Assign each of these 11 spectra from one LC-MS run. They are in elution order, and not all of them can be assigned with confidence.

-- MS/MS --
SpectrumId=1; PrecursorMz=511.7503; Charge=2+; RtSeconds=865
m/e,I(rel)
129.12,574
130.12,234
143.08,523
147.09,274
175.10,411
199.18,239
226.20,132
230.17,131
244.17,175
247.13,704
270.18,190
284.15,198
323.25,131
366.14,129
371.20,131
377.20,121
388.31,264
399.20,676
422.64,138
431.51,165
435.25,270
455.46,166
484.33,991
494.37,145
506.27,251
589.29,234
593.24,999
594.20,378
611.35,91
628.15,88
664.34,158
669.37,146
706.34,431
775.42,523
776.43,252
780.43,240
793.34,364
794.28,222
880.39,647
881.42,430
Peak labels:
mz,ion
175.10,y1
377.20,y3
506.27,y4
593.24,y5
706.34,y6
793.34,y7
880.39,y8
143.08,b2
230.17,b3
388.31,y7-H2O++
594.20,y5 iso1
794.28,y7 iso1
881.42,y8 iso1
Suggested sequence: AASSLSECVR [firm, 99%]
Elemental formula: C40H71N13O16S; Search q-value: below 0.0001; Protein: MGC83495 protein (vwa5a.2.L, Q6IND5)

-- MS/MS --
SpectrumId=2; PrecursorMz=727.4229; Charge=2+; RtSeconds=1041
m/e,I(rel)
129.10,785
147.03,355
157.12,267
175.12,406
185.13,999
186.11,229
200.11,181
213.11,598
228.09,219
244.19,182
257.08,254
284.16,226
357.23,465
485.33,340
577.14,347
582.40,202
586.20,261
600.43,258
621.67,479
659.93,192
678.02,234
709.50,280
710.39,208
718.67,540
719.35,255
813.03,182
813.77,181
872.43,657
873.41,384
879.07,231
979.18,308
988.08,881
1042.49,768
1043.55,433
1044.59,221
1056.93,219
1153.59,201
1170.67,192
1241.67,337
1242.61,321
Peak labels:
mz,ion
147.03,y1
357.23,y3
485.33,y4
600.43,y5
872.43,y8
1042.49,y10
1170.67,y11
586.20,y11++
1241.67,y12
621.67,y12++
678.02,y13++
213.11,b2
284.16,b3
582.40,b6
129.10,y1-H2O
1153.59,y11-NH3
185.13,a2
718.67,p-H2O++
719.35,p-NH3++
873.41,y8 iso1
1043.55,y10 iso1
1242.61,y12 iso1
Suggested sequence: VLAQGLGTNDKPLK [firm, 99%]
Elemental formula: C64H112N18O20; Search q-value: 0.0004

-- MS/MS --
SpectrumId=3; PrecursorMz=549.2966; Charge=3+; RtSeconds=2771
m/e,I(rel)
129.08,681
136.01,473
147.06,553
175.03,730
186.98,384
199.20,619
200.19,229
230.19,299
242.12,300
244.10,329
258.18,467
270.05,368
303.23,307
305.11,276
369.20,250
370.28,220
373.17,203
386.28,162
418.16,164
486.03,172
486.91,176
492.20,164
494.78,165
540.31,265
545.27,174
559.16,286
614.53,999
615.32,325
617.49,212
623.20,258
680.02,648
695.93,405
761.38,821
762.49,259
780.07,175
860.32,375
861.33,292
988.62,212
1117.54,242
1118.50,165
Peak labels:
mz,ion
303.23,y2
545.27,y4
761.38,y6
860.32,y7
988.62,y8
494.78,y8++
1117.54,y9
559.16,y9++
623.20,y10++
680.02,y11++
780.07,y13++
486.91,b9++
147.06,a2
175.03,b2 or y1
373.17,a4 or y9+++
762.49,y6 iso1
1118.50,y9 iso1
Suggested sequence: SSLLQEQVSELEKR [firm, 99%]
Elemental formula: C69H120N20O26; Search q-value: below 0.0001; Protein: Centrosomal protein of 85 kDa isoform X1 (cep85.L, A0A1L8HED1)

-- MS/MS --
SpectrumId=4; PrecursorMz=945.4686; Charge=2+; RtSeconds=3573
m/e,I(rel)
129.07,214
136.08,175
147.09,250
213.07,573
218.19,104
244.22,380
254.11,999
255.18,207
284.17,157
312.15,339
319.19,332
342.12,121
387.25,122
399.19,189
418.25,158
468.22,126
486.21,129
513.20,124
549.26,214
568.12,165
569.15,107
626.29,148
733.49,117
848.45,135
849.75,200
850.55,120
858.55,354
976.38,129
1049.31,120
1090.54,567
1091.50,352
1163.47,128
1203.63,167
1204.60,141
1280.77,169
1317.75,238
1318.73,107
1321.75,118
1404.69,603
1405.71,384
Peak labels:
mz,ion
218.19,y2
319.19,y3
418.25,y4
549.26,y5
733.49,y7
848.45,y8
976.38,y9
1090.54,y10
1203.63,y11
1317.75,y12
1404.69,y13
858.55,y16++
387.25,b4
486.21,b5
129.07,y1-H2O
254.11,b3-H2O
468.22,b5-H2O
244.22,a3
147.09,y1 or a2
1091.50,y10 iso1
1204.60,y11 iso1
1318.73,y12 iso1
1405.71,y13 iso1
Suggested sequence: SSPDVSNINQDALMVTAK [firm, 99%]
Elemental formula: C78H132N22O30S; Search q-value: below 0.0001; Protein: Chromatin accessibility complex protein 1 (chrac1.S, A0A1L8FU25)

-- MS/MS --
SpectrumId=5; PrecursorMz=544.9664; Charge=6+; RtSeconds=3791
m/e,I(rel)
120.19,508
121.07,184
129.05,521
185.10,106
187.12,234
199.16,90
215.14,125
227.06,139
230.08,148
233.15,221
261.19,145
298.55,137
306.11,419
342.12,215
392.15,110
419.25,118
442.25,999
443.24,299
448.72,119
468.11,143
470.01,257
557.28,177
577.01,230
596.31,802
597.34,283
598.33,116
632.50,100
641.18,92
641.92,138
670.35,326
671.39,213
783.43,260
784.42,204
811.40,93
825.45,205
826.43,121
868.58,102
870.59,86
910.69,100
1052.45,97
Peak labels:
mz,ion
596.31,y5
825.45,y7
470.01,y8++
577.01,y10++
1052.45,b9
811.40,b14++
868.58,b15++
129.05,y1-H2O
120.19,Imm-F
597.34,y5 iso1
826.43,y7 iso1
Suggested sequence: IGILHENFQTLKPEDTFEDVITKPPVRK [good, 90%]
Elemental formula: C149H238N38O44; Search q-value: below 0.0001; Protein: Dynein light intermediate chain (dync1li1.L, Q7ZXE7)

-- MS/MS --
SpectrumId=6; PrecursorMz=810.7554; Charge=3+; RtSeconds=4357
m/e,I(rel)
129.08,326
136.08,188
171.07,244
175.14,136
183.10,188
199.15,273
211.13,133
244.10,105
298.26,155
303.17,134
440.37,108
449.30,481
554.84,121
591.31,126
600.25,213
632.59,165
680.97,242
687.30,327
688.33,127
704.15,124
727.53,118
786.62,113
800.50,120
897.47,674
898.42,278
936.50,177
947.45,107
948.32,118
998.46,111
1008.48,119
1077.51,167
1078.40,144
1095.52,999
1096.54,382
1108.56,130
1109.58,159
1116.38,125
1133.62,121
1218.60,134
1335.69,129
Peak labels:
mz,ion
175.14,y1
303.17,y2
600.25,y5
687.30,y6
800.50,y7
897.47,y8
449.30,y8++
998.46,y9
1095.52,y10
1335.69,b12
1077.51,y10-H2O
591.31,b5-H2O
947.45,b8-H2O
948.32,b8-NH3
1218.60,b11-H2O
136.08,Imm-Y
688.33,y6 iso1
898.42,y8 iso1
1078.40,y10-H2O iso1
1096.54,y10 iso1
Suggested sequence: ETNTYLKDLASVPTPLSPAEQR [good, 90%]
Elemental formula: C106H172N28O37; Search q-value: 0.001

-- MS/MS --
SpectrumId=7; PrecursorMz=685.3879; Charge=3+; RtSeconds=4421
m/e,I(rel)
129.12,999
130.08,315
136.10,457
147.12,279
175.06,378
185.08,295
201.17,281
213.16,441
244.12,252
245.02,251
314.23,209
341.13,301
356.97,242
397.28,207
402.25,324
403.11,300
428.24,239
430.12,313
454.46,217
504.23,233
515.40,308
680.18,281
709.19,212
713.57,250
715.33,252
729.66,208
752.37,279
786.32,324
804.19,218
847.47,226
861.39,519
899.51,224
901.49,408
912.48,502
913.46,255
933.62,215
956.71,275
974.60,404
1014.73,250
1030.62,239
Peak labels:
mz,ion
147.12,y1
402.25,y4
715.33,y7
786.32,y8
901.49,y9
899.51,y17++
314.23,b4
912.48,b9
504.23,b10-H2O++
129.12,y1-H2O or b3++
515.40,y5 or y10++
913.46,b9 iso1
Suggested sequence: KAGGIIQEDIQDASLIVGVK [firm, 99%]
Elemental formula: C90H156N24O30; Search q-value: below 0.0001

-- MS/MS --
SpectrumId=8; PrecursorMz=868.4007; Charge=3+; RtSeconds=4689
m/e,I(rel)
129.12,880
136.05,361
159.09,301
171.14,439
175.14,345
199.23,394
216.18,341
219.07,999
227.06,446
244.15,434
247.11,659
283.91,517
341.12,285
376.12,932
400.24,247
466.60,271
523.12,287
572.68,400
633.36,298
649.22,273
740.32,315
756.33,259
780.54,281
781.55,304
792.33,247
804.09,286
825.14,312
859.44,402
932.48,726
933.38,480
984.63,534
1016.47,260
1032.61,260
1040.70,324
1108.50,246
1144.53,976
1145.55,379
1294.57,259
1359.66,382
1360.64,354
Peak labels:
mz,ion
633.36,y5
932.48,y8
466.60,y8++
1144.53,y10
1359.66,y13
781.55,y15++
984.63,y18++
247.11,b2
376.12,b3
523.12,b4
129.12,y1-H2O
780.54,y21-H2O+++
219.07,a2
136.05,Imm-Y
159.09,Imm-W
933.38,y8 iso1
1145.55,y10 iso1
1360.64,y13 iso1
Suggested sequence: DMEFLGWYTTGGTPDPSDIHVHK [good, 90%]
Elemental formula: C117H167N29O37S; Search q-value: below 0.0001

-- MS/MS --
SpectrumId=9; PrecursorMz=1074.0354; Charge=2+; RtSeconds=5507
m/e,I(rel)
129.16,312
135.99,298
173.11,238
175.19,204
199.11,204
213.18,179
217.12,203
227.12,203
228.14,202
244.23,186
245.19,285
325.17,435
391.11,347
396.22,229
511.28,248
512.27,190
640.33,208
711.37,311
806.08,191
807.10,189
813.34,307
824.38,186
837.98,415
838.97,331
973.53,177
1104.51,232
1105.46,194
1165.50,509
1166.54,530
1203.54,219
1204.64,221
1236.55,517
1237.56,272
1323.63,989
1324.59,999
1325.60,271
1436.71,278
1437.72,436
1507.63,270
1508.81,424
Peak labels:
mz,ion
175.19,y1
391.11,y3
1165.50,y10
1236.55,y11
1323.63,y12
1436.71,y13
1507.63,y14
640.33,b6
711.37,b7
824.38,b8
173.11,a2
1237.56,y11 iso1
1324.59,y12 iso1
Suggested sequence: AEDPVQAISAGFQEVTISER [good, 90%]
Elemental formula: C92H147N25O34; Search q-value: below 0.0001; Protein: Piwi-like protein 1 (XELAEV_18014073mg, A0A974DSV2)

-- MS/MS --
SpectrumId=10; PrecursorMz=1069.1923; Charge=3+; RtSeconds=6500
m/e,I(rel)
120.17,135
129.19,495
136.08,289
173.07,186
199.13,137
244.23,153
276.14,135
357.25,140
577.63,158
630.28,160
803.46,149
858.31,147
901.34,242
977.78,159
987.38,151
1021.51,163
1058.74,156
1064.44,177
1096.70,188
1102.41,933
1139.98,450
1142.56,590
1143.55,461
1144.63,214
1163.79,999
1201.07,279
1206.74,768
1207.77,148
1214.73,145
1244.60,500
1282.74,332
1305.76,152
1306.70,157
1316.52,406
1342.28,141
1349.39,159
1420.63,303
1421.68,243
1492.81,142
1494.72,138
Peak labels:
mz,ion
803.46,y7
1142.56,y10
1305.76,y11
1420.63,y12
120.17,Imm-F
136.08,Imm-Y
1143.55,y10 iso1
1306.70,y11 iso1
1421.68,y12 iso1
Suggested sequence: QRDPEMAQQSLLFQIDYPEIAESIMPR [tentative, 60%]; alternatively something else [tentative, 40%]

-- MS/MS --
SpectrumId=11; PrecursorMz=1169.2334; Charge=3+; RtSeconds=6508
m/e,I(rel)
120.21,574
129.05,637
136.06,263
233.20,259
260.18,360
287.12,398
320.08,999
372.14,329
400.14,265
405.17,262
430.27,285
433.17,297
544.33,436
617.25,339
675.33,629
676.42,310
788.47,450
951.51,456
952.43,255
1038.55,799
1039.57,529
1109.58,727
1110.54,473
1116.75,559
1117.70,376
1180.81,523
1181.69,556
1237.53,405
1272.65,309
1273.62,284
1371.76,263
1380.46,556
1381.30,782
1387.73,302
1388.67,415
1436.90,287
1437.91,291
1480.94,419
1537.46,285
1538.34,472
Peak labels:
mz,ion
260.18,y2
430.27,y4
544.33,y5
675.33,y6
788.47,y7
951.51,y8
1038.55,y9
1109.58,y10
1272.65,y11
1387.73,y12
1116.75,y20++
1180.81,y21++
1237.53,y22++
1380.46,y25++
1436.90,y26++
1537.46,y28++
320.08,b3
433.17,b4
1371.76,b13
129.05,y1-H2O
617.25,b6-NH3
405.17,a4
120.21,Imm-F
136.06,Imm-Y
676.42,y6 iso1
952.43,y8 iso1
1039.57,y9 iso1
1110.54,y10 iso1
1273.62,y11 iso1
Suggested sequence: GDFINSLGNDIKPAFGTNQEDYASYIMNGIIK [firm, 99%]
Elemental formula: C156H237N39O51S; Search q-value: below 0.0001; Protein: Vesicle-fusing ATPase (nsf.L, A0A8J1LQF9)

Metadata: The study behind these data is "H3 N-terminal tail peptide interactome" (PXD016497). Organism(s): Xenopus laevis. Recorded for this sample: material: egg extract; extract: biotinylated H3.3 N-terminal tail peptide pull-down, streptavidin beads. Digestion: trypsin. The spectra come from Orbitrap Fusion, and fragmentation was by HCD. Low-resolution MS/MS; allow 0.5 m/z on fragment masses.